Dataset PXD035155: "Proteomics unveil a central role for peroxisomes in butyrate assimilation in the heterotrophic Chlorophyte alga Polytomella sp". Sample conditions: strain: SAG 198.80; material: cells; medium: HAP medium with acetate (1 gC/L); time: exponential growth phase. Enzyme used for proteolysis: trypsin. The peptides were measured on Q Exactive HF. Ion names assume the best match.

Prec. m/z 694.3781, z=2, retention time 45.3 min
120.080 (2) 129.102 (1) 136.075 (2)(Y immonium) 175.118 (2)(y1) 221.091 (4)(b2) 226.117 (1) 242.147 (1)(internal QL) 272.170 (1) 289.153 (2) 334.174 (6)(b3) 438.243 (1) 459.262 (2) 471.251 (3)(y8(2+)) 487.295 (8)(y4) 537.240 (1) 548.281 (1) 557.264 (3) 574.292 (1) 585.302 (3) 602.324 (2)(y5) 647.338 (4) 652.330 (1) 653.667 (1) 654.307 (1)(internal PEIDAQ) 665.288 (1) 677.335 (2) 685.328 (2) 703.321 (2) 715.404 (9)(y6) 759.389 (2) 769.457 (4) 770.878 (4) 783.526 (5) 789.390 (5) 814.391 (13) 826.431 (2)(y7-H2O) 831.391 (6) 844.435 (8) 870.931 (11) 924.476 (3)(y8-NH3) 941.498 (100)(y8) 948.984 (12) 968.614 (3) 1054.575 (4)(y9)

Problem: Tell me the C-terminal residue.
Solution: R (arginine).

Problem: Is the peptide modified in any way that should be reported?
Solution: No, none.

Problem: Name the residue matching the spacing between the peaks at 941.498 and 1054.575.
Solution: The spacing of 113.077 matches leucine or isoleucine (L/I), whose residue mass is 113.084.

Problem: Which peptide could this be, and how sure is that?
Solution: YGLLPEIDAQLR, 0.99

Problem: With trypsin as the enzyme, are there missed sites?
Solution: No missed cleavages.

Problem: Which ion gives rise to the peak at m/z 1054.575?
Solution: The signal at m/z 1054.575 is annotated y9: the last 9 residues (LPEIDAQLR), charge 1+.

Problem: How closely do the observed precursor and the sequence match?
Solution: Taking 694.3826 as the calculated m/z, the error equals -6.5 ppm.